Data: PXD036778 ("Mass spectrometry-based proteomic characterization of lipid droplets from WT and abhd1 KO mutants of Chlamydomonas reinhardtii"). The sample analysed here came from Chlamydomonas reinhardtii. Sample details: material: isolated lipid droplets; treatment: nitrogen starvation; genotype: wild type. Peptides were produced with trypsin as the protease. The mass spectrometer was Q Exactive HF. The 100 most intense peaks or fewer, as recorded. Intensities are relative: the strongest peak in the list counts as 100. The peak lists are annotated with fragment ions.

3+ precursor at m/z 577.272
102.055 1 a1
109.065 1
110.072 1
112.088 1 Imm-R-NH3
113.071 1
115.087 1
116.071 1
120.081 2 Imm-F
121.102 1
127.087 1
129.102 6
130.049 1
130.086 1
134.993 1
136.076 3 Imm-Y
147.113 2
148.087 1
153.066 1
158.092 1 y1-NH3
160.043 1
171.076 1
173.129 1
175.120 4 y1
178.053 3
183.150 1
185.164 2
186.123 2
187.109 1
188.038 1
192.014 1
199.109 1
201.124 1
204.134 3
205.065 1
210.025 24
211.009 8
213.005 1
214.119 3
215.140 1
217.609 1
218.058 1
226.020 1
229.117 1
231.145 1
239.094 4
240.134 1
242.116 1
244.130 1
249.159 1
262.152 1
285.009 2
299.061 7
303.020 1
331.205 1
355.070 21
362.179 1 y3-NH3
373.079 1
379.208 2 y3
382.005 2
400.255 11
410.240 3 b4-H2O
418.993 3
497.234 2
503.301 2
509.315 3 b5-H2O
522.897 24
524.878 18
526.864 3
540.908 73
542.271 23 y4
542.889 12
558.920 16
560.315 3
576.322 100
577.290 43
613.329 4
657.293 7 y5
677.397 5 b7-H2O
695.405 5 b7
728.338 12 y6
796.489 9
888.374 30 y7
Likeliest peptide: EGKIVPAM(ox)C(cam)ADYGFR
ID confidence: confident
PTMs: oxidation on M8 and carbamidomethylation on C9 | Calculated monoisotopic mass: 1728.7964 Da | Explained intensity: 19% | Taxon: Chlamydomonas reinhardtii